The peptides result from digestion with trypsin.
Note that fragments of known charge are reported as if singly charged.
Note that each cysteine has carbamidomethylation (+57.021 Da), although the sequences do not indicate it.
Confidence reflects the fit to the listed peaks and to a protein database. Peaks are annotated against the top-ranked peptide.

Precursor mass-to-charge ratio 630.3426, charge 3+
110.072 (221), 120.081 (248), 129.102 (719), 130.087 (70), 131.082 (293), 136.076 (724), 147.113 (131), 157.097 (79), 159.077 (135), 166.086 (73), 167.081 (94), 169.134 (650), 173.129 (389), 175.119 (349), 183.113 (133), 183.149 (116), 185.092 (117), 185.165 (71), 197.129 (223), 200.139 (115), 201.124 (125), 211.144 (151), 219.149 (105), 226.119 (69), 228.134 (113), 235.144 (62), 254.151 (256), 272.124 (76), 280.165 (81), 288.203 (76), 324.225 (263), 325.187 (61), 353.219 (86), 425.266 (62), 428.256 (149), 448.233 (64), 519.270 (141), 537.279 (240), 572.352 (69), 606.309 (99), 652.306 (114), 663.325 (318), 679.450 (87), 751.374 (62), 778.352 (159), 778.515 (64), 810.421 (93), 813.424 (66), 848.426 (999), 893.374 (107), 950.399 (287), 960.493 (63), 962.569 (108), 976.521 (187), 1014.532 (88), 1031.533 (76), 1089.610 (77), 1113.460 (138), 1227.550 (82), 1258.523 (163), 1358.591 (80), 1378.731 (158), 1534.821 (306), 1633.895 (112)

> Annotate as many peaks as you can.
y1: 175.12
y4: 537.28
y5: 652.31
y6: 751.37
y7: 848.43
y8: 976.52
y9: 1089.61
y12: 1378.73
y14: 1534.82
y15: 1633.90
b2: 159.08
y4-H2O: 519.27
a2: 131.08
a3: 228.13
PVG internal: 254.15
APVG internal: 325.19
PVGV internal: 353.22
F immonium: 120.08

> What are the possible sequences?
1. SAPVGVSTTLKPVDSQFR (confidence 99%)

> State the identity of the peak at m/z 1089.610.
What appears at m/z 1089.610 is y9, namely the last 9 residues (LKPVDSQFR), charge 1+.

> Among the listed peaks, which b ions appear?
b2.